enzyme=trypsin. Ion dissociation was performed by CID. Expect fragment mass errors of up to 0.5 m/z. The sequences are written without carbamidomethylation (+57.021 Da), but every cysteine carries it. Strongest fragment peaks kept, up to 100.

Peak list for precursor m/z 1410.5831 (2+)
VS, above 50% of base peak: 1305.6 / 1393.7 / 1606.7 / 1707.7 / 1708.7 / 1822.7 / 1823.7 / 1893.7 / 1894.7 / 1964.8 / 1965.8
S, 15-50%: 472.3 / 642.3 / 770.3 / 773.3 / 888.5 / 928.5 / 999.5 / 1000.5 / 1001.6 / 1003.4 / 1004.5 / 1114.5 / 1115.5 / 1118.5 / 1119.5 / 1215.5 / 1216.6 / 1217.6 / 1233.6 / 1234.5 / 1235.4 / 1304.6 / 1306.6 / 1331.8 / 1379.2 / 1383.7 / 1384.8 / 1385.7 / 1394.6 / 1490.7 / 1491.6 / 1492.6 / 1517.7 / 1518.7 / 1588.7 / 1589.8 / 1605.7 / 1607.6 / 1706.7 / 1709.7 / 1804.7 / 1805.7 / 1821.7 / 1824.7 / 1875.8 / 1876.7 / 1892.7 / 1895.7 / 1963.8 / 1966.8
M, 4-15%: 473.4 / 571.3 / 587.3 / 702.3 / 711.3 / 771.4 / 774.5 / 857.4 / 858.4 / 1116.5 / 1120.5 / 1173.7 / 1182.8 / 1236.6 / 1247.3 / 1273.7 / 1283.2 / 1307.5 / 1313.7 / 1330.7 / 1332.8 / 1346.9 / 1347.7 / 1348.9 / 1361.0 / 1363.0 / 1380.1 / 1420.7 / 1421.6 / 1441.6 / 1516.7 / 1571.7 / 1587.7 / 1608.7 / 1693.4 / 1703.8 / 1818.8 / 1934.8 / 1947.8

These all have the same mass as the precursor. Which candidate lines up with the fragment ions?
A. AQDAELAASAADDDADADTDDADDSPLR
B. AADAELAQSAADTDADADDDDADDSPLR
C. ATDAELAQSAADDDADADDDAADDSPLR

Candidate B. The b and y ion matches total 16 for A, 26 for B and 4 for C.

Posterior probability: 99%
Assignments: 472.3 is y4, 587.3 is y5 +D, 702.3 is y6 +D, 773.3 is y7 +A, 888.5 is y8 +D, 1003.4 is y9 +D, 1118.5 is y10 +D, 1233.6 is y11 +D, 1304.6 is y12 +A, 1490.7 is y14 +AD, 1605.7 is y15 +D, 1706.7 is y16 +T, 1821.7 is y17 +D, 1892.7 is y18 +A, 1963.8 is y19 +A, 571.3 is b6, 642.3 is b7 +A, 770.3 is b8 +Q, 857.4 is b9 +S, 928.5 is b10 +A, 999.5 is b11 +A, 1114.5 is b12 +D, 1215.5 is b13 +T, 1330.7 is b14 +D, 1516.7 is b16 +AD, 1587.7 is b17 +A, 1216.6 is y11-17, 1588.7 is y15-17, 1804.7 is y17-17, 1875.8 is y18-17, 1383.7 is b15-18, 473.4 is y4+i, 771.4 is b8+i, 774.5 is y7+i, 1217.6 is y11-17+i, 1589.8 is y15-17+i, 1876.7 is y18-17+i